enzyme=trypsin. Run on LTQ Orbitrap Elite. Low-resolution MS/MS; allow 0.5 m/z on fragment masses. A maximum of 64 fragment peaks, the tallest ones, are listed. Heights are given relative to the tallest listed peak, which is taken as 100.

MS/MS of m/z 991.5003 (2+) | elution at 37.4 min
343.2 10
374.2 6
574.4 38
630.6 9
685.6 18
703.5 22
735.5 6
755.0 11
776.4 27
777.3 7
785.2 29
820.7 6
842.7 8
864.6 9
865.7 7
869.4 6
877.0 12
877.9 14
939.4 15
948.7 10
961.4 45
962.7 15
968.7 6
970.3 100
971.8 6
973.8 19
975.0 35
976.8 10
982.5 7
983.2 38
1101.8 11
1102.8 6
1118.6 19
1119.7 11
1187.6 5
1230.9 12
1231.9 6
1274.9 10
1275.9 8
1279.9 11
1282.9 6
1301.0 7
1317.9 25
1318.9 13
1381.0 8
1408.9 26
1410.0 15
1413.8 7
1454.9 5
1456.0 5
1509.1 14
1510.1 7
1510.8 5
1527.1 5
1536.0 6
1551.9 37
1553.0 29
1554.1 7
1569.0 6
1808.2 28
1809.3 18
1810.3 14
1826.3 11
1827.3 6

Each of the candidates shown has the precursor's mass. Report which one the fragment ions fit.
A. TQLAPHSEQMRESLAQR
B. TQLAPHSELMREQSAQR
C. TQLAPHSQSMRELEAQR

Final answer: A, TQLAPHSEQMRESLAQR.

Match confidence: 0.99
Explained peaks:
* 343.2 = b3
* 374.2 = y3
* 574.4 = y5
* 630.6 = b6-H2O
* 685.6 = y6-H2O
* 703.5 = y6
* 735.5 = b7
* 785.2 = y13(2+)
* 820.7 = y14(2+)
* 842.7 = y7-NH3
* 864.6 = b8
* 877.0 = y15(2+)
* 982.5 = parent-H2O(2+)
* 1101.8 = y9-NH3
* 1102.8 = y9-NH3 M+1
* 1118.6 = y9
* 1119.7 = y9 M+1
* 1279.9 = b11
* 1408.9 = b12
* 1410.0 = b12 M+1
* 1454.9 = y12-NH3
* 1456.0 = y12-NH3 M+1
* 1551.9 = y13-NH3
* 1553.0 = y13-NH3 M+1
* 1569.0 = y13
* 1808.2 = b16
* 1809.3 = b16 M+1